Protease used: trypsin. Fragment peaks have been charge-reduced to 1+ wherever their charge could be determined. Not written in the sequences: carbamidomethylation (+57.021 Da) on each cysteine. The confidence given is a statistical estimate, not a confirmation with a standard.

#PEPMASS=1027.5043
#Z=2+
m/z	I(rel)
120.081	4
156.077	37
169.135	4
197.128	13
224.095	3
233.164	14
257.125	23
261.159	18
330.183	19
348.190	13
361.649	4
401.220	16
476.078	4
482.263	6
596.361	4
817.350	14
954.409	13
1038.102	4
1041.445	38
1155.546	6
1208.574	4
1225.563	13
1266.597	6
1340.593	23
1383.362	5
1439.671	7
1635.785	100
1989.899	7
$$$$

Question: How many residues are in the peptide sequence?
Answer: 19 residues long.

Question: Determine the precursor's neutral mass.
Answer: Computed: 2052.994 Da. Method: (m/z − 1.00728) × 2.

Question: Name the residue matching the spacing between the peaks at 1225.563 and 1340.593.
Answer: The spacing of 115.030 matches aspartate (D), whose residue mass is 115.027.

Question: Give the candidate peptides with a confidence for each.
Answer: {"IFSAPVVDAISHTACDITH": "99%"}

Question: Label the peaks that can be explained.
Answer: y15+ = 1635.785; y9+ = 1041.445; y1+ = 156.077; y2+ = 257.125; y12+ = 1340.593; b3-H2O+ = 330.183; b2+ = 261.159; b4-H2O+ = 401.220; a2+ = 233.164; y7+ = 817.350; y11+ = 1225.563; int(PV) = 197.128; b3+ = 348.190; y8+ = 954.409; y13+ = 1439.671; int(PVVDA) = 482.263; int(PV-CO) = 169.135; F immonium = 120.081

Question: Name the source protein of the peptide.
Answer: Protein yellow (LOC113498622, A0A7E5W1J7, Trichoplusia ni), residues 389 to 407.

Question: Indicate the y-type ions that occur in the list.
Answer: y1, y2, y7, y8, y9, y11, y12, y13 and y15.